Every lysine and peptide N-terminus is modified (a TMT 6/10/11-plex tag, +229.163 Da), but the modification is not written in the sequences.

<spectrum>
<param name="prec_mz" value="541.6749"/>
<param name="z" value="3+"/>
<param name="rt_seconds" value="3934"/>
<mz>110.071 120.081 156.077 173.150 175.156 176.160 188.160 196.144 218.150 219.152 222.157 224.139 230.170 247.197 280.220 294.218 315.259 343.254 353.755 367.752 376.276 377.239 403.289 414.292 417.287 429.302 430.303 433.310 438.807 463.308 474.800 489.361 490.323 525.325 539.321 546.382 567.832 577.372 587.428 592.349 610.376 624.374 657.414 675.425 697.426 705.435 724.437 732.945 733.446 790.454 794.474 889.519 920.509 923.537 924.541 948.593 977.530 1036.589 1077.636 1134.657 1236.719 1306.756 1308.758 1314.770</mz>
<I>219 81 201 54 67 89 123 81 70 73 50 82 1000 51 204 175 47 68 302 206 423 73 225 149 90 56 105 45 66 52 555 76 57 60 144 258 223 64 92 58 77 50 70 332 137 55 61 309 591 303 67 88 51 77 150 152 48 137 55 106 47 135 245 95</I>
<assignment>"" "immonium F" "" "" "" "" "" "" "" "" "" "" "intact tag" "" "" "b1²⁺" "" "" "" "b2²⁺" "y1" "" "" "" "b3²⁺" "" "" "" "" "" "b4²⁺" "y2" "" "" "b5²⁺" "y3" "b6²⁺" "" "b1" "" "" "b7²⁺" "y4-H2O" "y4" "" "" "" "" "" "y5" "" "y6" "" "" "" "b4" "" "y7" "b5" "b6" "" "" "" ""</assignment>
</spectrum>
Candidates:
* KFVDEGIK, 99%
Molecular formula: C67[13C]12H130N13[15N]3O19 | Explained intensity: 48% | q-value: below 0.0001 | Taxon: Homo sapiens | Neutral mass: 1622.003 Da

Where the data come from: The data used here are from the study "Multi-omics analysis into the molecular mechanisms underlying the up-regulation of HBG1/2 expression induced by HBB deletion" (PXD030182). The sample originates from Homo sapiens. Conditions of this sample: strain: HUDEP2; material: cells; mixed conditions: wild type and HBB knockout. Cleavage enzyme: trypsin. Fragment spectra were generated by HCD and measured on LTQ Orbitrap.